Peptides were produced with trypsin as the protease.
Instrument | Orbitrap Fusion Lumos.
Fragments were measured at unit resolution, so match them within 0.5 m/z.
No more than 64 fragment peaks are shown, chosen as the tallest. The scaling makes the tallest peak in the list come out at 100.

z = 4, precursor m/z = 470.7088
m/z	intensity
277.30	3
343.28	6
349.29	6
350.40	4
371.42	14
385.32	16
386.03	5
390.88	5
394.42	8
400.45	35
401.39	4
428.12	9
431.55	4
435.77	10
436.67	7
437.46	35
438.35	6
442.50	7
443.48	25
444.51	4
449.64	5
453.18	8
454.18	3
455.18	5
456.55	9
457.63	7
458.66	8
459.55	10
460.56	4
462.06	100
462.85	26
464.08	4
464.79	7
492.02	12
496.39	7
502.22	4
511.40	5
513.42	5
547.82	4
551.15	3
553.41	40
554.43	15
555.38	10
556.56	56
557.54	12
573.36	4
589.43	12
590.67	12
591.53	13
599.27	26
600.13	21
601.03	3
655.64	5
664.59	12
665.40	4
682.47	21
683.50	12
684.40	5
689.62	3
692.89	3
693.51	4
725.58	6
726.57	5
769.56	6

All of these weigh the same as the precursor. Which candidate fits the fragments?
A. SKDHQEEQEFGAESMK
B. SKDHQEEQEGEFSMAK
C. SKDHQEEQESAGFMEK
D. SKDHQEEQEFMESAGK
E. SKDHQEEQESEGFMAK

(E)

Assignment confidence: 99%
Peaks accounted for: y3 = 349.29; y4 = 496.39; y5 = 553.41; y6 = 682.47; y7^2+ = 385.32; b8^2+ = 492.02; b9^2+ = 556.56; b9^3+ = 371.42; b10^3+ = 400.45; b11^2+ = 664.59; b11^3+ = 443.48; y5 iso1 = 554.43